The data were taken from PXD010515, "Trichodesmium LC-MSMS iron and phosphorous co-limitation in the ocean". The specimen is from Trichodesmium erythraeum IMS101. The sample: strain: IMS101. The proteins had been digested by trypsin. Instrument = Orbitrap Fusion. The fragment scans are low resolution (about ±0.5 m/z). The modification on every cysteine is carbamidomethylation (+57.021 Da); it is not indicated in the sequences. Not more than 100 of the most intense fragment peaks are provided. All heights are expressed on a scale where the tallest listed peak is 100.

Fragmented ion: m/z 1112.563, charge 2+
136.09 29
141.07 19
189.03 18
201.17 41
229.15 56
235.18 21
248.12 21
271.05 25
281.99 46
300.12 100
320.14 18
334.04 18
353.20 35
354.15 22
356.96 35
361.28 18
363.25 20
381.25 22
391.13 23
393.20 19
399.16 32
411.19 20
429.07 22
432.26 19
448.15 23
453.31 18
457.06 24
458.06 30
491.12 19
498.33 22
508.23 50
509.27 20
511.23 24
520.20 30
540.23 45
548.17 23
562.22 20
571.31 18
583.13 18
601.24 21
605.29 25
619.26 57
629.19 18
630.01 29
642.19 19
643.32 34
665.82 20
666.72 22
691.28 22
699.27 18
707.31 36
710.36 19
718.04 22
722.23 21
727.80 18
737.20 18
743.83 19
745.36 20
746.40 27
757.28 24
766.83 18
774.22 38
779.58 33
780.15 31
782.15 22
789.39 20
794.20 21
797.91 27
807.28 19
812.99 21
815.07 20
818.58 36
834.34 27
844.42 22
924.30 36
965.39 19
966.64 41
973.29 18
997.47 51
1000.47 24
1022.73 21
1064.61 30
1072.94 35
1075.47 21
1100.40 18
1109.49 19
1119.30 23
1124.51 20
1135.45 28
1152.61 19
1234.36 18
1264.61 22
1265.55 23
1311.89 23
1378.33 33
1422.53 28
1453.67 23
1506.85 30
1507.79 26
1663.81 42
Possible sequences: {"EVAVYGVNQEAVEEAQFLTK": 0.99}
Chemical formula: C99H154N24O34; Explained intensity: 27%; Cleavages seen: 14 of 19; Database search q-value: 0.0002; Protein: Thioredoxin-disulfide reductase (Tery_1699, Q114W0); Location: 147-166; Protein's organism: Trichodesmium erythraeum; Neutral mass: 2223.111 Da
Assignments: Imm-Y at 136.09, a2+ at 201.17, b2+ at 229.15, y2+ at 248.12, b3-H2O+ at 281.99, b3+ at 300.12, y3+ at 361.28, b4-H2O+ at 381.25, b4+ at 399.16, y4+ at 508.23, y4+ isotope at 509.27, b5+ at 562.22, b6-H2O+ at 601.24, b6+ at 619.26, y6+ at 707.31, y8+ at 965.39, y9+ at 1064.61, y10+ at 1135.45, y11+ at 1264.61, y13+ at 1506.85, y13+ isotope at 1507.79